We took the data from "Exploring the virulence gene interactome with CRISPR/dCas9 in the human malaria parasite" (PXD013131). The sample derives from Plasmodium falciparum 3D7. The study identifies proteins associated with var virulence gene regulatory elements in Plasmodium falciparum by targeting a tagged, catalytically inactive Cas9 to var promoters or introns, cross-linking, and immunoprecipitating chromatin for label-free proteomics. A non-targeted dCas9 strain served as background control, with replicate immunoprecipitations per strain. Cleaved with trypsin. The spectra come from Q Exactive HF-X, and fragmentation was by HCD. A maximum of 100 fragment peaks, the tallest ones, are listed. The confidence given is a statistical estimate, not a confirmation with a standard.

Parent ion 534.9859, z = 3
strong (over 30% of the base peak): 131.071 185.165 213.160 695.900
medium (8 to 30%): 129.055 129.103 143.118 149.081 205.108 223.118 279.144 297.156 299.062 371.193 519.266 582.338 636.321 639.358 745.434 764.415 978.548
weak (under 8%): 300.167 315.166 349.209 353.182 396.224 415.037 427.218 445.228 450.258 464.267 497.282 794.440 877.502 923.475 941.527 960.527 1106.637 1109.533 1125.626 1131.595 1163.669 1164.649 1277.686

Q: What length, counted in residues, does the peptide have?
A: 15 residues.

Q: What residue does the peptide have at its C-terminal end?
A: Lysine (K)

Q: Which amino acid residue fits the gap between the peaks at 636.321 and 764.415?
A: The step is 128.094; lysine (K) has residue mass 128.095 and matches it.

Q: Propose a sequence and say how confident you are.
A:
1. LVINGKTLKGETTTK [0.99]

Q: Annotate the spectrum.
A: 185.17 [a2]; 695.90 [y13++]; 213.16 [b2]; 639.36 [y12++]; 129.10 [y1-H2O]; 636.32 [y6]; 978.55 [y9]; 745.43 [y14++]; 582.34 [y11++]; 764.42 [y7]; 297.16 [int. KGE-H2O]; 877.50 [y8]; 450.26 [y4]; 1163.67 [y11]; 300.17 [int. NGK]; 315.17 [int. KGE]; 349.21 [y3]; 464.27 [y13+++]; 1106.64 [y10]